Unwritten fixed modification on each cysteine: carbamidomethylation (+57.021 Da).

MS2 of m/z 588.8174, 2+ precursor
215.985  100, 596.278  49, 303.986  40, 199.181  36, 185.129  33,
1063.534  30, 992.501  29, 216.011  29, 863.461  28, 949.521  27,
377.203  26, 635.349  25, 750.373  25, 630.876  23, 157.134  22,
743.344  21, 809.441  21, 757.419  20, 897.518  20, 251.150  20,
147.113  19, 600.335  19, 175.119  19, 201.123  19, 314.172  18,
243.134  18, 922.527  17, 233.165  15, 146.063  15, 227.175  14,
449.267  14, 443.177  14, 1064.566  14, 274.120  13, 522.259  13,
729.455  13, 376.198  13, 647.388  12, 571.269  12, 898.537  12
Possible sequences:
- IAELDLFAER [very strong, 99%]
Elemental formula: C53H85N13O17 | Matched intensity: 26% | Taxon: Bos taurus | Observed mass: 1175.620 Da
Ions assigned: 157.134 is a2, 175.119 is y1, 185.129 is b2, 314.172 is b3, 522.259 is y4, 635.349 is y5, 750.373 is y6, 863.461 is y7, 992.501 is y8, 1063.534 is y9

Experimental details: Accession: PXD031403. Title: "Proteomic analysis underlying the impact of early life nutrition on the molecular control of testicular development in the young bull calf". Taxonomy: Bos taurus. The sample: material: testes parenchyma. Digestion of the proteins employed trypsin. MS instrument: Q Exactive | fragmentation: HCD.